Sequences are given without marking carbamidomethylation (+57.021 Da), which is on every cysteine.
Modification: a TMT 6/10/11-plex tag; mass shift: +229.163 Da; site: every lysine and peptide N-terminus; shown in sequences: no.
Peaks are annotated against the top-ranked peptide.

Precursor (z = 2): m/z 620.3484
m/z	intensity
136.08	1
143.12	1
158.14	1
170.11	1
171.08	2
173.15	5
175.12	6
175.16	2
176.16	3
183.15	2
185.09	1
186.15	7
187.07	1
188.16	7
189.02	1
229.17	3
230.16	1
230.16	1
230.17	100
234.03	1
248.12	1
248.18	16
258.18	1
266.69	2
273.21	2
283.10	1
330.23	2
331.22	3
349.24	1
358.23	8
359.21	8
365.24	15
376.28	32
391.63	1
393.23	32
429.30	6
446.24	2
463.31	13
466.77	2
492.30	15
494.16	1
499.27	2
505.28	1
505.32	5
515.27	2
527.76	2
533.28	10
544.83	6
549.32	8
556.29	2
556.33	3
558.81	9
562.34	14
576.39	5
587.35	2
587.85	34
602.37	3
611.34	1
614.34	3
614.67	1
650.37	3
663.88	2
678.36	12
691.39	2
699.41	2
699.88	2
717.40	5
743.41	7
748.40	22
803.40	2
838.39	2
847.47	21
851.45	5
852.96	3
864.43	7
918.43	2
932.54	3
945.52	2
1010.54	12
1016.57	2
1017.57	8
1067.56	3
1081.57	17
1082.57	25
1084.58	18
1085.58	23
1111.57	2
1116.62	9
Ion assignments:
- y1 +K, 376.28
- y2 +E, 505.32
- y3 +G, 562.34
- y4 +E, 691.39
- y5 +G, 748.40
- y6 +V, 847.47
- b1 +Y, 393.23
- b2 +V, 492.30
- b3 +G, 549.32
- b4 +E, 678.36
- b6 +GE, 864.43
- a1, 365.24
- a4, 650.37
- precursor-18(2+), 611.34
- immonium Y, 136.08
- cleaved tag, 230.17
Best candidate: YVGEGEK
ID confidence: 0.90
Lower-ranked matches: none
Formula: C50[13C]8H92N10[15N]2O17
Explained intensity: 45%
Backbone bonds with an ion: 6 of 6
Observed mass: 1238.682 Da
Residues the ladder does not order: none
Probable co-eluting peptide: ESSPIPSPTSDRK (3+, m/z 620.35): b2 446.24, b3 533.28, b5 743.41, y6 932.54, y8 1116.62

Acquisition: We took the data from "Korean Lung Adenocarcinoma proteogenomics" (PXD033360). This one is from Homo sapiens. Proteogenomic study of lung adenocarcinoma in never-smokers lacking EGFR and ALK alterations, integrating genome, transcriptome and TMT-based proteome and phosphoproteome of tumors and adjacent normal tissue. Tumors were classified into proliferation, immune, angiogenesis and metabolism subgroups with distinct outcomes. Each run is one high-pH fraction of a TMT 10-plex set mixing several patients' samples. Sample details: material: lung tissue; clinical group: never-smoker lung adenocarcinoma without EGFR or ALK alteration; extract: tryptic peptides, high-pH reversed-phase fraction, global proteome; fraction: 8. The peptides come from proteins digested with trypsin. Note that the data were acquired on Q Exactive with HCD fragmentation.